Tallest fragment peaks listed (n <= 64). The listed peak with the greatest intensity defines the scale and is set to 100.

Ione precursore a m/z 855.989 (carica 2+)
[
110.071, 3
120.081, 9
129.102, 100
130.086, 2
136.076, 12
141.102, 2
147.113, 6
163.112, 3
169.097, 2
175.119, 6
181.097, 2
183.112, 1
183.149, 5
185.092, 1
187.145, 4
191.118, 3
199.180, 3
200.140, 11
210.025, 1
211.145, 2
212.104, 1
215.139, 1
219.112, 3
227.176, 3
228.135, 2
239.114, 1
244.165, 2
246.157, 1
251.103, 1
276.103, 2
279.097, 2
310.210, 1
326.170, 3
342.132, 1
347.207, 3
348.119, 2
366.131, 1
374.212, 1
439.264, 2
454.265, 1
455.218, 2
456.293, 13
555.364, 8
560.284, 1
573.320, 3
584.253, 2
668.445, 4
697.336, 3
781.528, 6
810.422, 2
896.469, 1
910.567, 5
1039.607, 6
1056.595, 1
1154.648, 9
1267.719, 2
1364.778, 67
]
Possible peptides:
* FAKPLDEELIVPLAR: 90%
Share of listed intensity explained: 52%
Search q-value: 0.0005
Order not shown by the fragments: F1-A2, P12-L13
Peak assignments: immonium F 120.081, y1 175.119, PL-CO internal 183.149, a2 191.118, LI-CO internal 199.180, AK internal 200.140, PL internal 211.145, b2 219.112, LI internal 227.176, y2 246.157, IVP internal 310.210, PLD internal 326.170, b3 347.207, y4-NH3 439.264, KPLD internal 454.265, y4 456.293, y5 555.364, PLDEE internal 584.253, y6 668.445, PLDEEL internal 697.336, y7 781.528, y8 910.567, y9 1039.607, y10 1154.648, y11 1267.719, y12 1364.778

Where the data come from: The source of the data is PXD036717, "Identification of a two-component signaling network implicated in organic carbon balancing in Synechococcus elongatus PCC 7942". Biological source: Synechococcus elongatus PCC 7942 = FACHB-805. Enzymatic digestion was performed using trypsin. Acquired on Q Exactive. These are deconvoluted peaks, so an ion of higher charge, the precursor included, can appear at its 1+ m/z.